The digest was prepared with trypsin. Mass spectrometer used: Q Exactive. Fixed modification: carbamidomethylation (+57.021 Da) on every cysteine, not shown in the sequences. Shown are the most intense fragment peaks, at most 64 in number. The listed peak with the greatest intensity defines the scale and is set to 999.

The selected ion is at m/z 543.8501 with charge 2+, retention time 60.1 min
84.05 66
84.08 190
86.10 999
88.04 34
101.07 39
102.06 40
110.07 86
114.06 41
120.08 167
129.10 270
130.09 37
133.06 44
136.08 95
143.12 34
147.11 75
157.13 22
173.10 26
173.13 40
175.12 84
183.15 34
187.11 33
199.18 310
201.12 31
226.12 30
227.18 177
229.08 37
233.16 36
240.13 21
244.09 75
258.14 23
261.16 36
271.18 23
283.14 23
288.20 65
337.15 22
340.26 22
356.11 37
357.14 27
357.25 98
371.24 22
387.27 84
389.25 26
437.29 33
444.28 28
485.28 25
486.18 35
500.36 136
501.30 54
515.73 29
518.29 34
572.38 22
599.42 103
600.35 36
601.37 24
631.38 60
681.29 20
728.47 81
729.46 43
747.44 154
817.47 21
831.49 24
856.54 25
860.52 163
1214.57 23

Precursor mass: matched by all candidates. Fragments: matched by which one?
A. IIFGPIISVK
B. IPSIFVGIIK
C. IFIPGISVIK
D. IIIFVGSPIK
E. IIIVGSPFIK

D, namely IIIFVGSPIK. In terms of matched b and y ions, the counts are 3 for A, 1 for B, 2 for C, 8 for D and 5 for E.

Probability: 0.99
Ion assignments: 147.11 = y1, 357.25 = y3, 444.28 = y4, 501.30 = y5, 747.44 = y7, 860.52 = y8, 227.18 = b2, 340.26 = b3, 129.10 = y1-18, 130.09 = y1-17, 199.18 = a2, 233.16 = int. IF-28, 261.16 = int. IF, 84.08 = imm K-17, 86.10 = imm L/I, 120.08 = imm F